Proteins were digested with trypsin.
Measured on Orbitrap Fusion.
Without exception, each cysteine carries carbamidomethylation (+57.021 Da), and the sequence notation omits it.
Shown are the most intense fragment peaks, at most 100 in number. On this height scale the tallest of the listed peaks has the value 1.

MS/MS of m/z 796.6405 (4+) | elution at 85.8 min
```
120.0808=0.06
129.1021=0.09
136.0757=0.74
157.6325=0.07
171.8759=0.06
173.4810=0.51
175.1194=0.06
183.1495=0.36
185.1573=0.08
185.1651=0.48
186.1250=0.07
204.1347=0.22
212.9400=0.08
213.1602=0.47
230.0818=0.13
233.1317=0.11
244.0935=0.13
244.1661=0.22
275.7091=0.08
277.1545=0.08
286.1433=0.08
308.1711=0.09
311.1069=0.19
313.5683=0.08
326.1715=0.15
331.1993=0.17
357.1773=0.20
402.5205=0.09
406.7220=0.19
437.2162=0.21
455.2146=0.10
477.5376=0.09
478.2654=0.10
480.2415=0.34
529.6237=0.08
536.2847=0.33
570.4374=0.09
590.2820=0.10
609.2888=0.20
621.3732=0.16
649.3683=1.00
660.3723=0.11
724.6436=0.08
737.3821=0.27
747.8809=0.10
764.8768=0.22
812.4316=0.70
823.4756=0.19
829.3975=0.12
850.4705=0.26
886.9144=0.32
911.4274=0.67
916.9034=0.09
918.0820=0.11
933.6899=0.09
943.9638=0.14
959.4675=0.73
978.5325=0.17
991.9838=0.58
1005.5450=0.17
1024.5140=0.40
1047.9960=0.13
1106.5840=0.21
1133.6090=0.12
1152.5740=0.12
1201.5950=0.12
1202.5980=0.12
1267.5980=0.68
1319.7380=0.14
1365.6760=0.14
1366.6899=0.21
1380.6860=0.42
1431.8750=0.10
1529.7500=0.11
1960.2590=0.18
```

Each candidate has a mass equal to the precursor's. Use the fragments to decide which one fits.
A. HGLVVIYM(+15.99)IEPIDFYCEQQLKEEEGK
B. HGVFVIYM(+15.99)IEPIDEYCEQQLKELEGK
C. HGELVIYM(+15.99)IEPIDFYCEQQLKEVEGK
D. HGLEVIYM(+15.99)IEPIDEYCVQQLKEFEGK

Candidate D, HGLEVIYM(+15.99)IEPIDEYCVQQLKEFEGK. Compare the matched b and y ions: 3 for A, 2 for B, 12 for C and 20 for D.

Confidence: 99%
Fragment ions: y2 (204.1347); y4 (480.2415); y5 (609.2888); y6 (737.3821); y7 (850.4705); y8 (978.5325); y9 (1106.5840); y11 (1365.6760); y12^2+ (764.8768); y13^2+ (829.3975); y14^2+ (886.9144); y16^2+ (991.9838); b3 (308.1711); b4 (437.2162); b5 (536.2847); b6 (649.3683); b7 (812.4316); b7^2+ (406.7220); b8 (959.4675); b10 (1201.5950); y1-H2O (129.1021); y2-H2O (186.1250); y17-NH3^2+ (1047.9960); a6 (621.3732); internal VI-CO (185.1651); internal VI (213.1602); internal IY (277.1545); internal YM(+15.99) (311.1069); internal PID (326.1715); internal EPID (455.2146); imm(F) (120.0808); imm(Y) (136.0757); b10 isotope (1202.5980); y11 isotope (1366.6899)